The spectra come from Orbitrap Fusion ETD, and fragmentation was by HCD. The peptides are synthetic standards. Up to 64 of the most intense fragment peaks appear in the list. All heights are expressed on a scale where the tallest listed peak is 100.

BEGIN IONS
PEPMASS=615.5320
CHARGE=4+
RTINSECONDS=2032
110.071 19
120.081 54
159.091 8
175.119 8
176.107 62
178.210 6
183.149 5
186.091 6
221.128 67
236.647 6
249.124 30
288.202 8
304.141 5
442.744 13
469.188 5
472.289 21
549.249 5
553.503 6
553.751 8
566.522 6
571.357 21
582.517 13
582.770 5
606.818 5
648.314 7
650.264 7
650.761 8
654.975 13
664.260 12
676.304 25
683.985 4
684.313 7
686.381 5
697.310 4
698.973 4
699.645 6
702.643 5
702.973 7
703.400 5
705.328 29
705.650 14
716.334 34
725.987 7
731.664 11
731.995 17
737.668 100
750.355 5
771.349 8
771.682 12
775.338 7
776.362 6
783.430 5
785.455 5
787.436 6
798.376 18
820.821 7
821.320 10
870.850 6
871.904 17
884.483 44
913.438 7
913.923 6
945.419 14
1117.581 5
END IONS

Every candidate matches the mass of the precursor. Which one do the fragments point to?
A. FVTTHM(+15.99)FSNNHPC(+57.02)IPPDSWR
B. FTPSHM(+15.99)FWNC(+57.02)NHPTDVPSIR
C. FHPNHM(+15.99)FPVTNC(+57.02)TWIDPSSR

Answer: B
Matching b and y ions: 2 for A, 18 for B and 3 for C.

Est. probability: 0.99
Marked peaks: 737.668 is y18+++ | 221.128 is a2+ | 120.081 is imm(F) | 884.483 is y8+ | 249.124 is b2+ | 705.328 is y12++ | 676.304 is y16+++ | 571.357 is y5+ | 472.289 is y4+ | 110.071 is imm(H) | 798.376 is y13++ | 871.904 is y14++ | 945.419 is y15++ | 442.744 is y8++ | 771.682 is y19+++ iso1 | 288.202 is y2+ | 553.751 is y18++++ iso1 | 159.091 is imm(W) | 175.119 is y1+ | 771.349 is y19+++ | 913.438 is y15-CH4SO++ | 648.314 is y11++ | 236.647 is y4++ | 553.503 is y18++++ | 787.436 is y7+ | 686.381 is y6+ | 469.188 is int PSHM(+15.99) | 1117.581 is y10-H2O+